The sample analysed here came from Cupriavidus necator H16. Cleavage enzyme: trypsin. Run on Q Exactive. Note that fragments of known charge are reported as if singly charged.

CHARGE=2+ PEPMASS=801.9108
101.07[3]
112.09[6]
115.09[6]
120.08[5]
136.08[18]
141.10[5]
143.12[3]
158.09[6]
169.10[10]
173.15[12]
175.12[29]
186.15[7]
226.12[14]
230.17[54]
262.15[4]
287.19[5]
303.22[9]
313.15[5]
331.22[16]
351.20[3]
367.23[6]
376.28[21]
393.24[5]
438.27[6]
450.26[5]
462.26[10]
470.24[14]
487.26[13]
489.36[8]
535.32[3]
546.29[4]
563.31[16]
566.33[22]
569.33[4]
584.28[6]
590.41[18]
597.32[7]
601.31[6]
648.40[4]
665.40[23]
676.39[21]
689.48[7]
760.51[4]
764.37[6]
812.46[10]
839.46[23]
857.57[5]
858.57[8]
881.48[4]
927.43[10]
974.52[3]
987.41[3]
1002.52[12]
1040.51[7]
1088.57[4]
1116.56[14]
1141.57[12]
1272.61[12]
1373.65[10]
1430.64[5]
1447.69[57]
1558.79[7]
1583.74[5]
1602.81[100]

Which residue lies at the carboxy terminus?
R, arginine.

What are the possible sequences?
(tmt)-TMTLYYNPQSR - confident

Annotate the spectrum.
175.12 -> y(1), 262.15 -> y(2), 487.26 -> y(4), 601.31 -> y(5), 764.37 -> y(6), 927.43 -> y(7), 1040.51 -> y(8), 1141.57 -> y(9), 1272.61 -> y(10), 331.22 -> b(1), 462.26 -> b(2), 563.31 -> b(3), 676.39 -> b(4), 839.46 -> b(5), 1002.52 -> b(6), 1116.56 -> b(7), 158.09 -> y(1)-NH3, 470.24 -> y(4)-NH3, 584.28 -> y(5)-NH3, 303.22 -> a(1), 535.32 -> a(3), 648.40 -> a(4), 1088.57 -> a(7), 313.15 -> internal PQS, 101.07 -> immonium Q, 112.09 -> immonium R-NH3, 136.08 -> immonium Y, 230.17 -> intact tag

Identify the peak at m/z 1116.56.
mz=1116.56; ion=b(7); description=the first 7 residues (TMTLYYN), charge 1+

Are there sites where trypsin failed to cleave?
Missed sites: 0.

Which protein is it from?
Glutathione S-transferase (H16_A1648, Q0KB41), residues 2 to 12.

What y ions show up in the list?
y1, y2, y4, y5, y6, y7, y8, y9 and y10.